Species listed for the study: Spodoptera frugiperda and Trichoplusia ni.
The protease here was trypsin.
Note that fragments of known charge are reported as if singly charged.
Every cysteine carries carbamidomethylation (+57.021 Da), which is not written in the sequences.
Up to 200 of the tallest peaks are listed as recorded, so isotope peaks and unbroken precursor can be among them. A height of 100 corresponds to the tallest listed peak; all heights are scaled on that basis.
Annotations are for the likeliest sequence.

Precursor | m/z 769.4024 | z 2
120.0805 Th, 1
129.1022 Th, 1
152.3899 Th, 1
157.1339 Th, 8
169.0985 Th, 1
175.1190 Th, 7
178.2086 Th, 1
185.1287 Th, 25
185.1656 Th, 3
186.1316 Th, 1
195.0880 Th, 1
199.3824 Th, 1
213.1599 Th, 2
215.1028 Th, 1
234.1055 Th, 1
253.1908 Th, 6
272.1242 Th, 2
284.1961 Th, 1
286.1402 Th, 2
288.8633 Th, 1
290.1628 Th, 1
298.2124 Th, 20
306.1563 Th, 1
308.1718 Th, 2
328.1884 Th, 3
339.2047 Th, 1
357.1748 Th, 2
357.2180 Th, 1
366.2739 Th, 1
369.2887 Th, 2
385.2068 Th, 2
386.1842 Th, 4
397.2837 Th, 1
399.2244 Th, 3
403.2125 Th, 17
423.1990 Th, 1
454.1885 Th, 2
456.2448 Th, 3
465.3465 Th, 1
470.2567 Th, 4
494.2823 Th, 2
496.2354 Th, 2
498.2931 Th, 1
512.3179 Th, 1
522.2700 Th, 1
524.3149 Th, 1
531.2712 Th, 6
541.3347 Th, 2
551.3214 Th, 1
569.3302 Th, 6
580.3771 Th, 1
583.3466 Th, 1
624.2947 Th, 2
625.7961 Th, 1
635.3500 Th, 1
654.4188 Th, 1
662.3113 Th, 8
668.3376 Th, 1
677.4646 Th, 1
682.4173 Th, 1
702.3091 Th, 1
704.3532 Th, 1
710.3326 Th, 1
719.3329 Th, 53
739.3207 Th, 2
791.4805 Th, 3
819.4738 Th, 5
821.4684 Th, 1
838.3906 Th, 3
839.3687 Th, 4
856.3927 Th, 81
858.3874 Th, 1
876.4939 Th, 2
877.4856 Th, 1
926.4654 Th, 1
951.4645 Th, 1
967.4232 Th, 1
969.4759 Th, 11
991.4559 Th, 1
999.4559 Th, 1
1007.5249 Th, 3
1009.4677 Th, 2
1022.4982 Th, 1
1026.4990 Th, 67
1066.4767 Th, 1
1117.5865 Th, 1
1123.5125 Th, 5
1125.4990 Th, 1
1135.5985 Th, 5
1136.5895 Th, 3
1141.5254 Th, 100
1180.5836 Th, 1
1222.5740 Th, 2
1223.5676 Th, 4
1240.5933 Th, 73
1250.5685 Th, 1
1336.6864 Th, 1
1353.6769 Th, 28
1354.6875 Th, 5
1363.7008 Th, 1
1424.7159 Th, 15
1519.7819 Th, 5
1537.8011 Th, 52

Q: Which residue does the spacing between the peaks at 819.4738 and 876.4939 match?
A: Subtraction gives 57.0201, which matches the residue mass of glycine (G) (57.0215).

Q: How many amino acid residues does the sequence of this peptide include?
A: 14 amino acid residues.

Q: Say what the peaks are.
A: 175.1190 is y1 +R; 306.1563 is y2 +M; 403.2125 is y3 +P; 531.2712 is y4 +Q; 662.3113 is y5 +M; 719.3329 is y6 +G; 856.3927 is y7 +H; 969.4759 is y8 +L; 1026.4990 is y9 +G; 1141.5254 is y10 +D; 1240.5933 is y11 +V; 1353.6769 is y12 +I; 1424.7159 is y13 +A; 185.1287 is b2 +LA; 298.2124 is b3 +I; 397.2837 is b4 +V; 569.3302 is b6 +DG; 682.4173 is b7 +L; 819.4738 is b8 +H; 876.4939 is b9 +G; 1135.5985 is b11 +MQ; 386.1842 is y3-NH3; 702.3091 is y6-NH3; 839.3687 is y7-NH3; 1009.4677 is y9-NH3; 1123.5125 is y10-H2O; 1222.5740 is y11-H2O; 1223.5676 is y11-NH3; 668.3376 is y12-H2O++; 704.3532 is y13-NH3++; 551.3214 is b6-H2O; 1117.5865 is b11-H2O; 157.1339 is a2; 369.2887 is a4; 541.3347 is a6; 654.4188 is a7; 791.4805 is a8; 1537.8011 is prec; 185.1656 is int(IV-CO); 195.0880 is int(HG); 213.1599 is int(IV); 215.1028 is int(VD); 272.1242 is int(VDG); 284.1961 is int(AIV); 286.1402 is int(DGL); 308.1718 is int(GLH); 328.1884 is int(IVD); 385.2068 is int(IVDG); 399.2244 is int(AIVD); 423.1990 is int(DGLH); 454.1885 is int(HGMQ); 186.1316 is b2 isotope; 1354.6875 is y12 isotope

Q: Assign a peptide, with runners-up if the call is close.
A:
* LAIVDGLHGMQPMR (prob. 99%)